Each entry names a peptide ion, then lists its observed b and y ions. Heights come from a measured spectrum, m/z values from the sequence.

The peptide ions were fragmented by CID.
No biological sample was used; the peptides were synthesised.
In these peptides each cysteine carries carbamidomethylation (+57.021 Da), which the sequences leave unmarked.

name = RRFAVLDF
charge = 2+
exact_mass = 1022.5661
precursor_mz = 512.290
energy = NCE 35
|| m/e || Abund || ion ||
|| 166.086 || 2 || y1+ ||
|| 281.113 || 2 || y2+ ||
|| 315.695 || 1 || b5++ ||
|| 372.237 || 5 || b6++ ||
|| 394.197 || 2 || y3+ ||
|| 429.751 || 100 || b7++ ||
|| 434.240 || 2 || y7++ ||

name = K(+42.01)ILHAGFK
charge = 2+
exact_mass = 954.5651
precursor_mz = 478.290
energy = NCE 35
|| m/e || Abund || ion ||
|| 147.113 || 3 || y1+ ||
|| 284.197 || 22 || b2+ ||
|| 294.181 || 2 || y2+ ||
|| 336.695 || 1 || y6++ ||
|| 351.203 || 10 || y3+ ||
|| 393.237 || 1 || y7++ ||
|| 397.281 || 10 || b3+ ||
|| 422.240 || 21 || y4+ ||
|| 534.340 || 9 || b4+ ||
|| 559.299 || 28 || y5+ ||
|| 605.377 || 7 || b5+ ||
|| 662.398 || 4 || b6+ ||
|| 672.383 || 100 || y6+ ||
|| 785.467 || 6 || y7+ ||
|| 809.467 || 23 || b7+ ||

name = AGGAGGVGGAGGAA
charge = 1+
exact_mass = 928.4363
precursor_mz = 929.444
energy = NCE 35
|| m/e || Abund || ion ||
|| 346.172 || 1 || y5+ ||
|| 371.167 || 10 || b6+ ||
|| 403.194 || 3 || y6+ ||
|| 460.215 || 37 || y7+ ||
|| 470.236 || 10 || b7+ ||
|| 527.257 || 5 || b8+ ||
|| 559.283 || 10 || y8+ ||
|| 584.279 || 9 || b9+ ||
|| 616.305 || 14 || y9+ ||
|| 655.316 || 31 || b10+ ||
|| 673.326 || 30 || y10+ ||
|| 712.337 || 12 || b11+ ||
|| 744.363 || 9 || y11+ ||
|| 769.359 || 20 || b12+ ||
|| 801.385 || 33 || y12+ ||
|| 840.396 || 100 || b13+ ||
|| 858.406 || 5 || y13+ ||

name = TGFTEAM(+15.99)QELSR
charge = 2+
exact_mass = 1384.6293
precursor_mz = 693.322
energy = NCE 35
|| m/e || Abund || ion ||
|| 262.151 || 27 || y2+ ||
|| 306.145 || 11 || b3+ ||
|| 375.235 || 23 || y3+ ||
|| 390.189 || 2 || y6++ ||
|| 407.193 || 11 || b4+ ||
|| 490.229 || 4 || y8++ ||
|| 504.278 || 27 || y4+ ||
|| 536.235 || 16 || b5+ ||
|| 540.753 || 23 || y9++ ||
|| 607.272 || 10 || b6+ ||
|| 614.287 || 51 || y10++ ||
|| 632.336 || 34 || y5+ ||
|| 642.798 || 5 || y11++ ||
|| 754.308 || 7 || b7+ ||
|| 779.372 || 47 || y6+ ||
|| 850.409 || 100 || y7+ ||
|| 882.366 || 9 || b8+ ||
|| 979.451 || 62 || y8+ ||
|| 1011.409 || 15 || b9+ ||
|| 1080.499 || 64 || y9+ ||
|| 1124.493 || 27 || b10+ ||
|| 1211.525 || 10 || b11+ ||
|| 1227.567 || 3 || y10+ ||

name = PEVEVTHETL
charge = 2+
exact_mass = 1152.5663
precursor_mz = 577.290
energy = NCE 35
|| m/e || Abund || ion ||
|| 227.103 || 29 || b2+ ||
|| 233.150 || 7 || y2+ ||
|| 326.171 || 16 || b3+ ||
|| 362.192 || 2 || y3+ ||
|| 396.698 || 6 || b7++ ||
|| 455.214 || 14 || b4+ ||
|| 461.219 || 35 || b8++ ||
|| 499.251 || 15 || y4+ ||
|| 511.743 || 100 || b9++ ||
|| 528.764 || 1 || y9++ ||
|| 554.282 || 19 || b5+ ||
|| 600.299 || 20 || y5+ ||
|| 655.330 || 6 || b6+ ||
|| 699.367 || 13 || y6+ ||
|| 792.389 || 10 || b7+ ||
|| 828.410 || 21 || y7+ ||
|| 921.431 || 14 || b8+ ||
|| 927.478 || 44 || y8+ ||
|| 1022.479 || 5 || b9+ ||
|| 1056.521 || 6 || y9+ ||

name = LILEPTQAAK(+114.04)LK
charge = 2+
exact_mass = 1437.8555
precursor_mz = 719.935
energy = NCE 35
|| m/e || Abund || ion ||
|| 227.175 || 8 || b2+ ||
|| 260.197 || 2 || y2+ ||
|| 340.259 || 8 || b3+ ||
|| 469.302 || 15 || b4+ ||
|| 485.788 || 43 || y8++ ||
|| 502.335 || 5 || y3+ ||
|| 550.309 || 6 || y9++ ||
|| 573.372 || 8 || y4+ ||
|| 590.340 || 1 || b10++ ||
|| 606.851 || 36 || y10++ ||
|| 644.409 || 8 || y5+ ||
|| 663.393 || 6 || y11++ ||
|| 667.403 || 1 || b6+ ||
|| 772.468 || 3 || y6+ ||
|| 795.461 || 2 || b7+ ||
|| 866.498 || 3 || b8+ ||
|| 873.515 || 3 || y7+ ||
|| 937.535 || 2 || b9+ ||
|| 970.568 || 100 || y8+ ||
|| 1099.611 || 18 || y9+ ||
|| 1179.673 || 3 || b10+ ||
|| 1212.695 || 11 || y10+ ||
|| 1292.757 || 3 || b11+ ||

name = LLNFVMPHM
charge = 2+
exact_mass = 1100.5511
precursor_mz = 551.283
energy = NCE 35
|| m/e || Abund || ion ||
|| 227.175 || 24 || b2+ ||
|| 287.117 || 20 || y2+ ||
|| 341.218 || 18 || b3+ ||
|| 384.170 || 51 || y3+ ||
|| 438.199 || 26 || y7++ ||
|| 476.757 || 11 || b8++ ||
|| 488.287 || 29 || b4+ ||
|| 494.741 || 22 || y8++ ||
|| 515.211 || 100 || y4+ ||
|| 587.355 || 50 || b5+ ||
|| 614.279 || 66 || y5+ ||
|| 718.396 || 23 || b6+ ||
|| 761.347 || 30 || y6+ ||
|| 815.448 || 1 || b7+ ||
|| 875.390 || 84 || y7+ ||
|| 952.507 || 2 || b8+ ||
|| 988.474 || 2 || y8+ ||

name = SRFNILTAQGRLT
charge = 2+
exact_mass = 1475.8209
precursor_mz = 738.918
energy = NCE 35
|| m/e || Abund || ion ||
|| 233.150 || 2 || y2+ ||
|| 244.140 || 5 || b2+ ||
|| 389.251 || 2 || y3+ ||
|| 391.209 || 2 || b3+ ||
|| 416.737 || 1 || b7++ ||
|| 430.253 || 1 || y8++ ||
|| 446.272 || 7 || y4+ ||
|| 452.256 || 3 || b8++ ||
|| 486.795 || 2 || y9++ ||
|| 505.252 || 9 || b4+ ||
|| 543.817 || 2 || y10++ ||
|| 544.796 || 3 || b10++ ||
|| 574.331 || 9 || y5+ ||
|| 617.351 || 3 || y11++ ||
|| 618.336 || 16 || b5+ ||
|| 622.847 || 100 || b11++ ||
|| 645.368 || 15 || y6+ ||
|| 679.389 || 81 || b12++ ||
|| 695.402 || 10 || y12++ ||
|| 731.420 || 13 || b6+ ||
|| 746.416 || 21 || y7+ ||
|| 832.468 || 12 || b7+ ||
|| 859.500 || 44 || y8+ ||
|| 903.505 || 14 || b8+ ||
|| 972.584 || 10 || y9+ ||
|| 1031.563 || 20 || b9+ ||
|| 1086.627 || 10 || y10+ ||
|| 1088.585 || 6 || b10+ ||
|| 1233.695 || 21 || y11+ ||

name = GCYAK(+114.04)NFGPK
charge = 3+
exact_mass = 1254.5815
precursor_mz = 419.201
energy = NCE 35
|| m/e || Abund || ion ||
|| 218.059 || 11 || b2+ ||
|| 244.166 || 2 || y2+ ||
|| 301.187 || 14 || y3+ ||
|| 347.652 || 4 || b5++ ||
|| 381.123 || 12 || b3+ ||
|| 402.722 || 9 || y6++ ||
|| 404.674 || 4 || b6++ ||
|| 438.240 || 17 || y7++ ||
|| 448.255 || 6 || y4+ ||
|| 452.160 || 4 || b4+ ||
|| 478.208 || 5 || b7++ ||
|| 506.719 || 1 || b8++ ||
|| 519.772 || 100 || y8++ ||
|| 562.298 || 11 || y5+ ||
|| 599.787 || 1 || y9++ ||

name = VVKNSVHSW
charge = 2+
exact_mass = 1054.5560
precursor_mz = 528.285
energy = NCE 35
|| m/e || Abund || ion ||
|| 199.144 || 10 || b2+ ||
|| 205.097 || 10 || y1+ ||
|| 221.145 || 1 || b4++ ||
|| 292.129 || 27 || y2+ ||
|| 327.239 || 5 || b3+ ||
|| 382.724 || 10 || b7++ ||
|| 426.240 || 38 || b8++ ||
|| 429.188 || 100 || y3+ ||
|| 441.282 || 12 || b4+ ||
|| 478.751 || 31 || y8++ ||
|| 528.314 || 1 || b5+ ||
|| 615.289 || 13 || y5+ ||
|| 627.382 || 8 || b6+ ||
|| 729.331 || 41 || y6+ ||
|| 764.441 || 28 || b7+ ||
|| 851.473 || 5 || b8+ ||
|| 857.426 || 46 || y7+ ||
|| 956.495 || 4 || y8+ ||

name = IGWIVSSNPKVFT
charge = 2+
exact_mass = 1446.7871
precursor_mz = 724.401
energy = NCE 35
|| m/e || Abund || ion ||
|| 267.134 || 21 || y2+ ||
|| 353.200 || 1 || y6++ ||
|| 357.192 || 35 || b3+ ||
|| 366.202 || 3 || y3+ ||
|| 440.232 || 3 || y8++ ||
|| 470.276 || 23 || b4+ ||
|| 494.297 || 7 || y4+ ||
|| 541.803 || 19 || b10++ ||
|| 546.308 || 2 || y10++ ||
|| 569.345 || 38 || b5+ ||
|| 591.350 || 99 || y5+ ||
|| 639.348 || 16 || y11++ ||
|| 656.377 || 43 || b6+ ||
|| 664.872 || 100 || b12++ ||
|| 667.859 || 14 || y12++ ||
|| 705.393 || 31 || y6+ ||
|| 743.409 || 6 || b7+ ||
|| 792.425 || 36 || y7+ ||
|| 857.452 || 21 || b8+ ||
|| 879.457 || 96 || y8+ ||
|| 954.504 || 3 || b9+ ||
|| 978.525 || 72 || y9+ ||
|| 1082.599 || 29 || b10+ ||
|| 1091.609 || 19 || y10+ ||
|| 1181.668 || 98 || b11+ ||
|| 1277.689 || 1 || y11+ ||
|| 1328.736 || 12 || b12+ ||
|| 1334.710 || 2 || y12+ ||